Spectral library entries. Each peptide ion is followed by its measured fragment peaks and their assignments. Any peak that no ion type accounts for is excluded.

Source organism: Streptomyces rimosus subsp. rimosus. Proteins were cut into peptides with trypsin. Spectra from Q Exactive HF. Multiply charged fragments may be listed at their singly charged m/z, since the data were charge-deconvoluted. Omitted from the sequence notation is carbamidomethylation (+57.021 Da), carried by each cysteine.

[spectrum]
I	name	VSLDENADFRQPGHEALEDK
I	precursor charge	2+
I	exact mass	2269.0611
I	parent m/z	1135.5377
Peak m/z	Abundance	assignment
262.140	2	y(2)
373.172	2	y(3)-H2O
391.183	2	y(3)
504.269	3	y(4)
575.304	5	y(5)
704.346	3	y(6)
713.858	1	y(12)++
841.404	2	y(7)
844.370	3	b(8)
995.477	6	y(9)
1086.005	1	y(19)++
1106.514	2	y(10)-NH3
1147.536	3	b(10)
1247.594	2	a(11)
1275.596	6	b(11)
1426.707	8	y(12)
1429.670	1	b(13)
1538.735	1	a(14)
1541.730	3	y(13)
1566.727	1	b(14)
1695.774	9	b(15)
1726.828	3	y(15)
1748.787	2	b(16)-H2O
1766.812	10	b(16)
1837.846	3	y(16)-H2O
1855.857	8	y(16)
1879.893	6	b(17)
1970.884	1	y(17)
2008.943	9	b(18)
2083.970	2	y(18)
2106.949	2	b(19)-NH3
2123.962	13	b(19)
2270.074	100	parent
Confidence: 99%

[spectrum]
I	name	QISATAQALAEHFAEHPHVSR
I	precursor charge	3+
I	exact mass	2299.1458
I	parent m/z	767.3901
Peak m/z	Abundance	assignment
173.092	6	int(AT)
175.119	15	y(1)
214.155	46	a(2)
224.140	9	b(2)-H2O
242.150	9	b(2)
262.151	7	y(2)
311.172	6	b(3)-H2O
312.153	15	b(3)-NH3
484.244	8	b(5)-NH3
595.333	54	y(5)
732.391	31	y(6)
753.387	7	b(8)-H2O
861.436	13	y(7)
932.470	32	y(8)
1020.998	6	y(19)-H2O++
1066.559	7	b(11)-H2O
1079.540	30	y(9)
1203.612	7	b(12)-H2O
1216.602	49	y(10)
1327.625	7	y(11)-H2O
1345.642	18	y(11)
1416.675	43	y(12)
1529.761	18	y(13)
1600.796	35	y(14)
1711.839	29	y(15)-NH3
1728.854	17	y(15)
1799.895	41	y(16)
1900.949	34	y(17)
1971.982	14	y(18)
2059.013	100	y(19)
Confidence: 99%

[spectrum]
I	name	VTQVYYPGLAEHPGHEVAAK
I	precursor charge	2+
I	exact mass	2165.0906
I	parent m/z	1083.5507
Peak m/z	Abundance	assignment
183.113	2	b(2)-H2O
200.140	2	y(2)-H2O
201.124	2	b(2)
218.150	1	y(2)
228.134	3	int(QV)
230.114	5	int(TQ)
263.139	3	int(VY)
289.188	2	y(3)
311.172	17	b(3)-H2O
329.183	21	b(3)
388.257	2	y(4)
391.198	3	int(QVY)
400.257	4	a(4)
421.184	1	int(EHPG)
426.203	2	int(VYY)
428.252	13	b(4)
468.250	2	int(PGLAE)
492.248	6	int(TQVY)
517.301	2	y(5)
520.254	2	int(PGHEV)
563.321	3	a(5)
573.307	3	b(5)-H2O
591.312	10	b(5)
605.307	3	int(PGLAEH)
654.359	1	y(6)
736.372	2	b(6)-H2O
754.385	3	b(6)
790.421	1	y(8)-H2O
808.433	27	y(8)
945.492	8	y(9)
1074.540	2	y(10)
1075.556	1	b(10)-NH3
1145.565	4	y(11)
1315.689	6	y(13)
1358.673	3	b(12)
1394.719	4	y(14)-H2O
1412.733	100	y(14)
1575.788	20	y(15)
1738.863	16	y(16)
Confidence: 99%

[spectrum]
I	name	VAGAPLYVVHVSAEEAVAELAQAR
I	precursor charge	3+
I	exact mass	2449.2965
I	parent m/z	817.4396
Peak m/z	Abundance	assignment
171.113	40	b(2)
175.119	19	y(1)
183.150	16	int(PL-CO)
185.129	10	int(LA)
200.103	9	int(AQ)
211.145	16	int(PL)
228.135	90	b(3)
237.135	9	int(VH)
271.177	40	a(4)
299.172	19	b(4)
336.203	8	int(VVH)
374.210	33	int(PLY)
413.242	8	int(VAEL)
445.247	20	int(APLY)
473.278	27	int(PLYV)
558.339	27	y(5)
687.381	39	y(6)
709.408	27	int(PLYVVH)
758.418	85	y(7)
852.501	21	b(9)-H2O
857.487	35	y(8)
928.525	22	y(9)
1057.566	20	y(10)
1186.614	18	y(11)
1257.649	20	y(12)
1344.681	100	y(13)
1443.747	46	y(14)
1580.808	92	y(15)
1593.844	10	b(16)
1679.879	34	y(16)
1942.012	16	y(18)
2134.138	8	y(20)-H2O
2152.148	76	y(20)
2280.208	24	y(22)
2351.259	11	y(23)
Confidence: 99%

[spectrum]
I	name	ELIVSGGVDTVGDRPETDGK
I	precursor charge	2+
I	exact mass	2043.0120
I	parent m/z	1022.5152
Peak m/z	Abundance	assignment
187.108	3	y(2)-NH3
204.135	15	y(2)
215.140	16	a(2)
225.124	4	b(2)-H2O
243.134	57	b(2)
301.150	3	y(3)-H2O
338.207	9	b(3)-H2O
356.219	42	b(3)
420.215	3	y(4)
455.288	5	b(4)
524.314	4	b(5)-H2O
646.311	3	y(6)
656.363	2	b(7)
802.403	10	y(7)
835.906	3	y(17)-H2O++
974.455	21	y(9)
1073.523	4	y(10)
1174.578	24	y(11)
1242.618	2	b(13)
1289.601	26	y(12)
1388.672	6	y(13)
1484.713	2	y(15)-H2O
1485.700	8	y(15)-NH3
1502.718	37	y(15)
1572.719	2	y(16)-NH3
1589.742	100	y(16)
1688.822	36	y(17)
1801.908	13	y(18)
1840.885	4	b(18)
2044.031	94	parent
Confidence: 99%